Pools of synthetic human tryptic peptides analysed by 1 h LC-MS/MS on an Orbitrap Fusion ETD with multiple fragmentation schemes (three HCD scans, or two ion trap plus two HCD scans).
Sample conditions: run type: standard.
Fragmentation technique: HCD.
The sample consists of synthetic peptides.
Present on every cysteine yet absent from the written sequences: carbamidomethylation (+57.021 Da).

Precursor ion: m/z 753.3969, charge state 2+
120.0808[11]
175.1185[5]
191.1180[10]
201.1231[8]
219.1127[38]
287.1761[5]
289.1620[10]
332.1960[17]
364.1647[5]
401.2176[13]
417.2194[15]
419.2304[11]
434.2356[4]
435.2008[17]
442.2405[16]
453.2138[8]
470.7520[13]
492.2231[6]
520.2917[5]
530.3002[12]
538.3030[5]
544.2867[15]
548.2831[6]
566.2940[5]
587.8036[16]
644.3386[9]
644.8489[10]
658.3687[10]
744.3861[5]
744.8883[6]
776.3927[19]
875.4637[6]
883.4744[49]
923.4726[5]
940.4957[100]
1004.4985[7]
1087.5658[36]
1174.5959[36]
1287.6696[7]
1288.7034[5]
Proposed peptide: FALSFGPQQLQNR
Certainty: 0.99
PTMs: none; Chemical formula: C68H104N20O19; Theoretical neutral mass: 1504.7787 Da; Precursor mass error: +0.4 ppm; Share of listed intensity explained: 83%; Bonds covered: 10 of 12; Observed mass: 1504.779 Da
What each peak is: 175.12 (y1), 289.16 (y2), 417.22 (y3), 530.30 (y4), 658.37 (y5), 883.47 (y7), 442.24 (y7++), 940.50 (y8), 470.75 (y8++), 1087.57 (y9), 544.29 (y9++), 1174.60 (y10), 587.80 (y10++), 1287.67 (y11), 644.34 (y11++), 219.11 (b2), 332.20 (b3), 419.23 (b4), 566.29 (b5), 923.47 (y8-NH3), 401.22 (b4-H2O), 548.28 (b5-H2O), 191.12 (a2), 538.30 (a5), 744.39 (precursor-H2O++), 744.89 (precursor-NH3++), 201.12 (internal LS), 120.08 (imm. F)